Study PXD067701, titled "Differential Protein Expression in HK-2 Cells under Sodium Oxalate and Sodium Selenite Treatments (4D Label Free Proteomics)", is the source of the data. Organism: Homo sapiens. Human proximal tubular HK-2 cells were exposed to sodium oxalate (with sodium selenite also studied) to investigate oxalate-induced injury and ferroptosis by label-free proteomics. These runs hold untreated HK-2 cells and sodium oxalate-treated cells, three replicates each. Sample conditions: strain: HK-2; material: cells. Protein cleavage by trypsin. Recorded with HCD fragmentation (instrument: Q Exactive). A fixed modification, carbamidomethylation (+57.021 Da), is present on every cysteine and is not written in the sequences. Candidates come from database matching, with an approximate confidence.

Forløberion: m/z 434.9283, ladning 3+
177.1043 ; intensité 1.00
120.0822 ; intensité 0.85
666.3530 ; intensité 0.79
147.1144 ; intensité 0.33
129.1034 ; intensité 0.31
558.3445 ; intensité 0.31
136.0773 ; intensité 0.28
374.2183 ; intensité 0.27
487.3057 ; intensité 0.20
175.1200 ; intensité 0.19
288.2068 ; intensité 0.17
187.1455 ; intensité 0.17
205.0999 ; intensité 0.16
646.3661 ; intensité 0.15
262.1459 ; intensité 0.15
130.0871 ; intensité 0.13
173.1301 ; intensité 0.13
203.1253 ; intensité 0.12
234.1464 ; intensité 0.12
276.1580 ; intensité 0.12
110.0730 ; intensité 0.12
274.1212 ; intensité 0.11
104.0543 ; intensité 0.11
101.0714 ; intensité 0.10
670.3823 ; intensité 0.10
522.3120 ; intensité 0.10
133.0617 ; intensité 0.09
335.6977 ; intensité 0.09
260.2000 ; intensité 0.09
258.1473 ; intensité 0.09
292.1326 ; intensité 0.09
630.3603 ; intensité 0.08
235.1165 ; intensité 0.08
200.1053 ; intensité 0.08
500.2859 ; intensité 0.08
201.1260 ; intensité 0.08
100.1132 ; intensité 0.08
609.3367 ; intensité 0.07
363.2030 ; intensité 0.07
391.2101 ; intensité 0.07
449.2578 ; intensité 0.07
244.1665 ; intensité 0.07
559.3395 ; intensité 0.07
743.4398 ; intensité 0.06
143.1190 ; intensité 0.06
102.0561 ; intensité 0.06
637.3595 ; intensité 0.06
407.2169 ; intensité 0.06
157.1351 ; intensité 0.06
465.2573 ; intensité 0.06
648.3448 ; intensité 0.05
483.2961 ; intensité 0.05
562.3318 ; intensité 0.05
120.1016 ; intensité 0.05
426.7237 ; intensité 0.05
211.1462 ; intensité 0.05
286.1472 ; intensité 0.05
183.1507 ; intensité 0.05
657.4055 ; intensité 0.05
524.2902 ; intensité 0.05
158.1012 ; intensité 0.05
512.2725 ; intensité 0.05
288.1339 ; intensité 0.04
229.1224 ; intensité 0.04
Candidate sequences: {"GSKPLYVALAQR": 0.99}
Precursor mass error: +13.4 ppm; Explained intensity: 18%; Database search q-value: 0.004; From protein: Polyadenylate-binding protein 4 (PABPC4, Q13310); Observed mass: 1301.763 Da; Stretches of unproven order: G1-L5, A10-Q11
Ion assignments:
101.07	imm(Q)
136.08	imm(Y)
175.12	y1
286.15	y2-NH3
374.22	y3
483.30	b5
487.31	y4
558.34	y5
646.37	b6
657.41	y6